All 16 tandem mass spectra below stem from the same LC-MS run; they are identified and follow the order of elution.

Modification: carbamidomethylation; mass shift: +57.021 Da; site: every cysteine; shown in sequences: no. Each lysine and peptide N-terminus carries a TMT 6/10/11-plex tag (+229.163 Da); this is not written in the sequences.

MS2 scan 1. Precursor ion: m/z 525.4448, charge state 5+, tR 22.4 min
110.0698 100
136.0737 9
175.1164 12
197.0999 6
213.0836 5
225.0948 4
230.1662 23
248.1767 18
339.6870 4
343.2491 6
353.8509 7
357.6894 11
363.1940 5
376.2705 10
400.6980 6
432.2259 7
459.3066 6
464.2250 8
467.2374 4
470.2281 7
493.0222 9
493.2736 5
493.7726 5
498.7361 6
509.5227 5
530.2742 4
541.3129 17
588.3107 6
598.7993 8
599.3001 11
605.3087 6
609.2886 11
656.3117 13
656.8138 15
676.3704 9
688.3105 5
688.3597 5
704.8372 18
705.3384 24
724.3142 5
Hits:
1. LM(ox)DHGQSHPDDKDM(ox)YSTR (0.90)
Peak labels: immonium H 110.07; tag ion 230.17; b3-CH4SO+ 541.31; y9-CH4SO++ isotope 656.81; y9-CH4SO++ 656.31; y1+ 175.12; y5-CH4SO+ 609.29; immonium Y 136.07; b6++ 464.23; internal-DDK 588.31; b7-H2O++ 498.74; b3+ 605.31; b1+ 343.25; y6-CH4SO+ 724.31; y3+ 363.19; y9++ 688.31

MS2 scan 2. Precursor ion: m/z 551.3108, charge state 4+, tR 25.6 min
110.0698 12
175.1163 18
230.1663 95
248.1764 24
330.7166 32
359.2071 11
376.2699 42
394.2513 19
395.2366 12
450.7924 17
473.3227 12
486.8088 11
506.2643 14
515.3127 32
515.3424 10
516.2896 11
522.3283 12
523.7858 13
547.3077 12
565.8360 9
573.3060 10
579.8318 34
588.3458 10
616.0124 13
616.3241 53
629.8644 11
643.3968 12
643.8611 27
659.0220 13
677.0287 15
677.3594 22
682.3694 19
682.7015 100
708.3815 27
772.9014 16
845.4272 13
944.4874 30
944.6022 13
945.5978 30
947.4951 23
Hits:
1. KAAATAANTGPRQPFSR (0.90)
Peak labels: tag ion 230.17; y8+ 944.49; y1+ 175.12; y4+ 506.26; b7++ 522.33; b9++ 629.86; b6++ 486.81

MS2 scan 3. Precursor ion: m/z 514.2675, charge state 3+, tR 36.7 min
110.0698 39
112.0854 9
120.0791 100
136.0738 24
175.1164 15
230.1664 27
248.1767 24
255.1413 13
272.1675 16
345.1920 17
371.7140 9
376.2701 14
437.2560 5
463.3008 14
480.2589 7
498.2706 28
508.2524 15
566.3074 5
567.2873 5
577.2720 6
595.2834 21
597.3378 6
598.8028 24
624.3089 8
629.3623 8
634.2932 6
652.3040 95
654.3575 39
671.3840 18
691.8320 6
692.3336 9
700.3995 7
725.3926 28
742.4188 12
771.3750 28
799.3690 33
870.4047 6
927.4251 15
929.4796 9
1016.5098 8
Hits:
1. DYSGFAGVSRPR (0.99)
Peak labels: immonium F 120.08; b4+ 652.30; y6-NH3+ 654.36; b5+ 799.37; a5+ 771.38; y7-NH3+ 725.39; y4-NH3+ 498.27; tag ion 230.17; immonium Y 136.07; y11++ 598.80; b3+ 595.28; y6+ 671.38; b1+ 345.19; y2+ 272.17; b2+ 508.25; b7+ 927.43; y1+ 175.12; y2-NH3+ 255.14; y7+ 742.42; y9-NH3+ 929.48; y7++ 371.71; immonium R-NH3 112.09; a4+ 624.31; y10-NH3+ 1016.51; a2+ 480.26; y5-NH3+ 597.34; b3-H2O+ 577.27; b4-H2O+ 634.29; b6+ 870.40; a3+ 567.29

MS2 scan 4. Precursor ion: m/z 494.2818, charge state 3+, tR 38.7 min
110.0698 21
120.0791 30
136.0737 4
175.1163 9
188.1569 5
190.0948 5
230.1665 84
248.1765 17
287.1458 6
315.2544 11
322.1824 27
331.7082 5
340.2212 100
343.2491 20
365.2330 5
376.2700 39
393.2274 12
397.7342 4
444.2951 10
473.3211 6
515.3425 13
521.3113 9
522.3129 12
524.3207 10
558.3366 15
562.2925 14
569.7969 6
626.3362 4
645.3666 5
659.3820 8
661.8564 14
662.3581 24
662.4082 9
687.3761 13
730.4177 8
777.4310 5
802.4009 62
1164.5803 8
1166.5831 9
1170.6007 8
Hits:
1. LTNEDFRK (0.99)
Peak labels: y3++ 340.22; tag ion 230.17; b5+ 802.40; y1+ 376.27; immonium F 120.08; b1+ 343.25; b3+ 558.34; y2-NH3+ 515.34; b4+ 687.38; a1+ 315.25; b2+ 444.30; y3-NH3+ 662.41; a4+ 659.38; y7++ 569.80; y4-NH3+ 777.43; y3-NH3++ 331.71; y4++ 397.73

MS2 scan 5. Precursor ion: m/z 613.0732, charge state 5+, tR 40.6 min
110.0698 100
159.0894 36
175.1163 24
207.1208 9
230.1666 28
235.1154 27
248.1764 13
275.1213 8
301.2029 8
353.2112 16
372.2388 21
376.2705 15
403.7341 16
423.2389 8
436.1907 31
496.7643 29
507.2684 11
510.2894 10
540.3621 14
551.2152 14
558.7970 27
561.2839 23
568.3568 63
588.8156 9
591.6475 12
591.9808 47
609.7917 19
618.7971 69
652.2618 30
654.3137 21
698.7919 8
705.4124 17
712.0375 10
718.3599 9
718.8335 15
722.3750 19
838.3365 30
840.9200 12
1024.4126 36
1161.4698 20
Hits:
1. AAPVHTGEEDAEETPHHWWTDTCR (0.99)
Peak labels: immonium H 110.07; b10++ 618.80; b4+ 568.36; y7+ 1024.41; immonium W 159.09; y3+ 436.19; y5+ 652.26; y6+ 838.34; b8++ 496.76; tag ion 230.17; internal-PH 235.12; y1+ 175.12; b9++ 561.28; b11++ 654.31; b2+ 372.24; y8+ 1161.47; b10-H2O++ 609.79; b5+ 705.41; b6++ 403.73; b5++ 353.21; b12++ 718.83; y4+ 551.22; a4+ 540.36; internal-PH-CO 207.12; b7-H2O++ 423.24; b1+ 301.20; internal-HH 275.12

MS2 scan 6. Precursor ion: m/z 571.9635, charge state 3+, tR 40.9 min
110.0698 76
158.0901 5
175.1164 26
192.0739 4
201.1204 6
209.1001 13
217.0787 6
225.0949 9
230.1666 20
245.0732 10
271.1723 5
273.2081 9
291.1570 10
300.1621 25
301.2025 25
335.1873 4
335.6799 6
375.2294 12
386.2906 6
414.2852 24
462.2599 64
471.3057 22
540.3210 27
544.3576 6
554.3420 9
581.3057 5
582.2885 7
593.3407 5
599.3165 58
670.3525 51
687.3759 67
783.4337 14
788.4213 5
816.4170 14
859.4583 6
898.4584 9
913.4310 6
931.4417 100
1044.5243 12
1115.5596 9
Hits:
1. AIGTDEDLAHSSIR (0.99)
Peak labels: b7+ 931.44; immonium H 110.07; b5+ 687.38; y4+ 462.26; y5+ 599.32; y6+ 670.35; y1+ 175.12; b1+ 301.20; y5++ 300.16; b2+ 414.29; b3+ 471.31; tag ion 230.17; b6+ 816.42; y7+ 783.43; internal-AH 209.10; y3+ 375.23; b8+ 1044.52; y5-H2O++ 291.16; internal-DE 245.07; y8+ 898.46; b9+ 1115.56; internal-HS 225.09; a1+ 273.21; b4-H2O+ 554.34; y5-NH3+ 582.29; a2+ 386.29; internal-TD 217.08; b7-H2O+ 913.43; internal-SI 201.12; y6++ 335.68; y2-NH3+ 271.17; y5-H2O+ 581.31; y1-NH3+ 158.09; a6+ 788.42

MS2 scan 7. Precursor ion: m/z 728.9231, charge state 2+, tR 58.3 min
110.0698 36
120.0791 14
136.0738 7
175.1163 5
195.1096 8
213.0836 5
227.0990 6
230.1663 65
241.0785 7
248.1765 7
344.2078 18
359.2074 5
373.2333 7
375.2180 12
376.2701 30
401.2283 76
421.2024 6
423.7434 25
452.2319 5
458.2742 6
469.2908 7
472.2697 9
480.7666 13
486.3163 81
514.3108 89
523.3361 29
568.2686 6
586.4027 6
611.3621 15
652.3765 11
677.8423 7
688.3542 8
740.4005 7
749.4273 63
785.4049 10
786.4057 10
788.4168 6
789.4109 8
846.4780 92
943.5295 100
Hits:
1. NGLPPPEFK (0.99)
Peak labels: y6+ 943.53; y5+ 846.48; b3+ 514.31; a3+ 486.32; b2+ 401.23; tag ion 230.17; y4+ 749.43; y1+ 376.27; y2+ 523.34; y5++ 423.74; b1+ 344.21; b4+ 611.36; immonium F 120.08; y4++ 375.22; y3+ 652.38; y6++ 472.27; internal-PP 195.11; a2+ 373.23; internal-PE 227.10; internal-PPPEF 568.27; internal-PPPE 421.20

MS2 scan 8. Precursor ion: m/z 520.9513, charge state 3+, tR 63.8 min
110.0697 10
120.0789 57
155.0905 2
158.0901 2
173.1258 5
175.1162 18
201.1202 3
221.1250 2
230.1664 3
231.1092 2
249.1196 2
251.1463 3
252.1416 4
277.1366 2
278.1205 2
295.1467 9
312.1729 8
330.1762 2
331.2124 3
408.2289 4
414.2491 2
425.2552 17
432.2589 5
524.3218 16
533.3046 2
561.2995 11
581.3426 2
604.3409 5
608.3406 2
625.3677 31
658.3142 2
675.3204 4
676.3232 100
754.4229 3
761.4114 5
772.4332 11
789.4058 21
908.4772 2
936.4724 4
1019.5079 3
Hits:
1. TTEDLFTVIHR (0.99)
Peak labels: b4+ 676.32; immonium F 120.08; y5+ 625.37; b5+ 789.41; y1+ 175.12; y3+ 425.26; y4+ 524.32; b3+ 561.30; y6+ 772.43; immonium H 110.07; y2-NH3+ 295.15; y2+ 312.17; b2+ 432.26; internal-TV-CO 173.13; a5+ 761.41; b6+ 936.47; y3-NH3+ 408.23; b1+ 331.21; tag ion 230.17; internal-IH 251.15; internal-TV 201.12; y6-H2O+ 754.42; b7-H2O+ 1019.51; y1-NH3+ 158.09; a3+ 533.30; b4-H2O+ 658.31; y5-NH3+ 608.34; internal-FT-H2O 231.11; internal-FT-CO 221.13; internal-FT 249.12; b2-H2O+ 414.25; a6+ 908.48

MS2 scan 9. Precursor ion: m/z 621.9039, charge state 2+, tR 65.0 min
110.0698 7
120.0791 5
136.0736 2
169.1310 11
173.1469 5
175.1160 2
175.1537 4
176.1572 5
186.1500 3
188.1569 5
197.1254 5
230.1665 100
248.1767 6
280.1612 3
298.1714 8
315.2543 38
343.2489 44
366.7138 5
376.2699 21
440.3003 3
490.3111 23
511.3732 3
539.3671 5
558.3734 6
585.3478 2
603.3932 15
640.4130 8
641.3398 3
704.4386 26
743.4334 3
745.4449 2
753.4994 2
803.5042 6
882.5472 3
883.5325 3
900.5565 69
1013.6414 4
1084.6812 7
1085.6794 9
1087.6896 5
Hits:
1. LPVTINK (0.99)
Peak labels: tag ion 230.17; y6+ 900.56; b1+ 343.25; a1+ 315.25; y4+ 704.44; y2+ 490.31; y1+ 376.27; y3+ 603.39; internal-PV-CO 169.13; b4+ 640.41; internal-PVT 298.17; y5+ 803.50; b3+ 539.37; internal-PV 197.13; y6-NH3+ 883.53; internal-PVT-H2O 280.16; y6-H2O+ 882.55; b2+ 440.30; a3+ 511.37; b5+ 753.50

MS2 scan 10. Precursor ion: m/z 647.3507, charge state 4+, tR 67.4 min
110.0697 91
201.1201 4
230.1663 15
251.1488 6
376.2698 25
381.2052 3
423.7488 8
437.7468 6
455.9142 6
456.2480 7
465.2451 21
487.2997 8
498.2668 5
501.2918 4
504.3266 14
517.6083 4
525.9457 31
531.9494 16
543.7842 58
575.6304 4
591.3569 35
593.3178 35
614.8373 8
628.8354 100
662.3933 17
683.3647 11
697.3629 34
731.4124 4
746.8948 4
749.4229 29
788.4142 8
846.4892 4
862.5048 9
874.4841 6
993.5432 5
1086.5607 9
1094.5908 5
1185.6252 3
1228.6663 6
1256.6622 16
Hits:
1. RDYPLPDVAHVTMLSASQK (0.99)
Peak labels: b9++ 628.84; immonium H 110.07; b7++ 543.78; y3+ 591.36; b8++ 593.32; b10++ 697.36; y5+ 749.42; y1+ 376.27; b10+++ 465.25; y4+ 662.39; b12+++ 531.95; b9+ 1256.66; tag ion 230.17; y2+ 504.33; b7+ 1086.56; y6+ 862.50; y2-NH3+ 487.30; b12-H2O++ 788.41; a9+ 1228.67; b2++ 251.15; b5+ 874.48; b5++ 437.75; y7+ 993.54; y8+ 1094.59; b11+++ 498.27; b11++ 746.89; y5-H2O+ 731.41; b13+++ 575.63; b2+ 501.29; a5+ 846.49; internal-VT 201.12; b8+ 1185.63; b4++ 381.21

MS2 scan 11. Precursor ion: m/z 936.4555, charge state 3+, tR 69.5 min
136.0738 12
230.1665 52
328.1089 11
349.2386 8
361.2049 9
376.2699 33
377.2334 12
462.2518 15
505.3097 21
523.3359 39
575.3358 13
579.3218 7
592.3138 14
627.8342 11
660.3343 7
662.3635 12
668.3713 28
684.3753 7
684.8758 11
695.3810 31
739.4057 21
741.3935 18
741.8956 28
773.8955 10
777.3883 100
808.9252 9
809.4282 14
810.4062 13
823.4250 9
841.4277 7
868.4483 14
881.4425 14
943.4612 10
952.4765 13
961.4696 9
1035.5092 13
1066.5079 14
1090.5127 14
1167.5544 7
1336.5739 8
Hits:
1. FPNRLNM(ox)EAINYM(ox)AADGDFK (0.90)
Peak labels: tag ion 230.17; y2+ 523.34; y1+ 376.27; y4+ 695.38; y6+ 881.44; y5+ 810.41; y7+ 952.48; y8-CH4SO+ 1035.51; immonium Y 136.07; b1+ 377.23; a1+ 349.24

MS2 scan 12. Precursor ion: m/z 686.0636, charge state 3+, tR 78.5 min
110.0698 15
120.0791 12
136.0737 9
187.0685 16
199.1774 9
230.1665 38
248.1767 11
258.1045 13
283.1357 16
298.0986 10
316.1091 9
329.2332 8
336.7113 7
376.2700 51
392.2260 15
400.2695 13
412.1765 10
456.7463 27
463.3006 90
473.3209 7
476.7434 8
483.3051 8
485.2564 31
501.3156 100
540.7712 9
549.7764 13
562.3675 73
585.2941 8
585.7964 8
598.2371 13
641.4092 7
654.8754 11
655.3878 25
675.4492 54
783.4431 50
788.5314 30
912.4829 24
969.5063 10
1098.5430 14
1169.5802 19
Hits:
1. VATPGQEGEAVLLVSK (0.99)
Peak labels: b3+ 501.32; y2+ 463.30; y3+ 562.37; y4+ 675.45; y1+ 376.27; b6+ 783.44; tag ion 230.17; y5+ 788.53; b5+ 655.39; b7+ 912.48; b10+ 1169.58; internal-EG 187.07; internal-PGQ 283.14; b9+ 1098.54; b2+ 400.27; internal-PGQEGE 598.24; internal-QE 258.10; b8+ 969.51; internal-PGQE 412.18; internal-EGE-H2O 298.10; internal-EGE 316.11; b3-H2O+ 483.31; b1+ 329.23; a3+ 473.32

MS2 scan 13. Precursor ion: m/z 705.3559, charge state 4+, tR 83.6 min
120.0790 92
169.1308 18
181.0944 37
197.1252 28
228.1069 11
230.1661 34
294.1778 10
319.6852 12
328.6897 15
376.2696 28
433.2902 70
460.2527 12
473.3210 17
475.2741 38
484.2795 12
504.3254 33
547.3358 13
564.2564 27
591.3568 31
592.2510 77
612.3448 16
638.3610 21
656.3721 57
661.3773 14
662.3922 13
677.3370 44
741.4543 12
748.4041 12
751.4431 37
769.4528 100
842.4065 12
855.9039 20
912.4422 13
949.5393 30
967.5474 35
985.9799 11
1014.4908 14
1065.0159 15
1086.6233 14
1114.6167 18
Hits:
1. GLFGGSGQTFDREELFGEASAGK (0.99)
Peak labels: immonium F 120.08; y2+ 433.29; tag ion 230.17; y3+ 504.33; y4+ 591.36; y1+ 376.27; b14++ 855.90; b17++ 1014.49; b5+ 661.38; b3+ 547.34; y5+ 662.39; b15++ 912.44; b6+ 748.40; b16++ 985.98

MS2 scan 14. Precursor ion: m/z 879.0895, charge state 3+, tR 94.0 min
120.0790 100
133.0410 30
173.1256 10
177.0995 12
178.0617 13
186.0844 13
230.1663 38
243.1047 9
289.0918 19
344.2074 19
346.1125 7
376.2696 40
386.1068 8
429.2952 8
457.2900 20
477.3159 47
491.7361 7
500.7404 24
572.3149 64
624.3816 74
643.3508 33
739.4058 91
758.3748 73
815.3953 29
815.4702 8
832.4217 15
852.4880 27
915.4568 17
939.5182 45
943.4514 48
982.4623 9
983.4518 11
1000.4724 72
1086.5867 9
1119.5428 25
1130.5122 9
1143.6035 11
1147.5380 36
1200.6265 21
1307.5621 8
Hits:
1. NIDADGQGFCQGGFSIDFTK (0.99)
Peak labels: immonium F 120.08; y4+ 739.41; y3+ 624.38; b5+ 758.37; b8+ 1000.47; b3+ 572.31; b7+ 943.45; y2+ 477.32; y6+ 939.52; y1+ 376.27; tag ion 230.17; b9+ 1147.54; b4+ 643.35; immonium C(cam) 133.04; b6+ 815.40; y5+ 852.49; a9+ 1119.54; y9+ 1200.63; b2+ 457.29; b1+ 344.21; internal-CQ 289.09; a7+ 915.46; internal-GQ 186.08; y8+ 1143.60; b8-NH3+ 983.45; y7+ 1086.59; b8-H2O+ 982.46; b9-NH3+ 1130.51; internal-GQG 243.10; a2+ 429.30; b10+ 1307.56; internal-CQG 346.11

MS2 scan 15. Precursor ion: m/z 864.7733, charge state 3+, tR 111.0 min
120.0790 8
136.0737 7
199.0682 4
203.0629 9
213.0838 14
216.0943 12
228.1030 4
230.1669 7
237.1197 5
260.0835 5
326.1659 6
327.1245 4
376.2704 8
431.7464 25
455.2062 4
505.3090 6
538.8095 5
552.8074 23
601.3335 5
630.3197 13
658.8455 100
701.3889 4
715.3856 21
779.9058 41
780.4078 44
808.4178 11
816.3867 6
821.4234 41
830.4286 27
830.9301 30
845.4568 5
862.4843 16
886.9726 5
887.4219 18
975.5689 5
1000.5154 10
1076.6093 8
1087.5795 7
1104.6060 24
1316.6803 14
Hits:
1. FRTIDIEPDIETLLSQQSGNS (0.90)
Peak labels: b9++ 658.85; b11++ isotope 780.41; b11++ 779.91; b12-H2O++ 821.42; b12++ isotope 830.93; b12++ 830.43; b5++ 431.75; b7+ 1104.61; b7++ 552.81; b10++ 715.39; b5+ 862.48; internal-PD 213.08; b9+ 1316.68; internal-SQ 216.09; y2-NH3+ 203.06; a7+ 1076.61; immonium F 120.08; b7-NH3+ 1087.58; tag ion 230.17; internal-PDI 326.17; b5-NH3+ 845.46; b6+ 975.57; y3-NH3+ 260.08; b13++ 886.97; b8++ 601.33; internal-DIEP 455.21

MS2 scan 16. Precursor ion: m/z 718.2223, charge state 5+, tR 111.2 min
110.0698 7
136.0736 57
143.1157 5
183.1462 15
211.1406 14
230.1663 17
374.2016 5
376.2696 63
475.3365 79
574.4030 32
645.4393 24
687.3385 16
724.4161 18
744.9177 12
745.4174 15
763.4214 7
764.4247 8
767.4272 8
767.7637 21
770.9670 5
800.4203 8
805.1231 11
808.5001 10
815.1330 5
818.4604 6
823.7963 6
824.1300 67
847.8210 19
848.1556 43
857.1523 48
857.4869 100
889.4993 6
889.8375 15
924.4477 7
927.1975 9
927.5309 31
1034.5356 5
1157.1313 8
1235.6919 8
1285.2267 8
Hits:
1. AEAADLMSLKPKLDELGVPLYAVVK (0.99)
Peak labels: b18+++ isotope 857.49; y2+ 475.34; b17+++ 824.13; y1+ 376.27; immonium Y 136.07; b18+++ 857.15; y3+ 574.40; y4+ 645.44; b15+++ isotope 767.76; b14+++ 724.42; tag ion 230.17; b5+ 687.34; b19+++ isotope 889.84; internal-PL-CO 183.15; b10++ isotope 745.42; internal-PL 211.14; b10++ 744.92; b16+++ 805.12; y5+ 808.50; b20+++ 927.20; b15+++ 767.43; b17++ 1235.69; b6+ 800.42; b18++ 1285.23; b19+++ 889.50; internal-PLY 374.20

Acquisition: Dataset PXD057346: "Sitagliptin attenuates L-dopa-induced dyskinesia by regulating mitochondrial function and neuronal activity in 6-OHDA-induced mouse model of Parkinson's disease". This sample is of Mus musculus origin. The study tests whether sitagliptin, an antidiabetic drug, reduces L-dopa-induced dyskinesia in a mouse model of Parkinson's disease made by unilateral 6-OHDA lesion. Lesioned mice received L-dopa with vehicle or with sitagliptin for 11 days, and striatal proteomes were compared by TMT 11-plex labelling with high-pH fractionation. The sample: run type: fraction series; material: striatum; mixed conditions: vehicle + L-dopa and sitagliptin + L-dopa; fraction: fraction 01. Digestion was done with trypsin. Spectra from Orbitrap Exploris 240, fragmentation method HCD.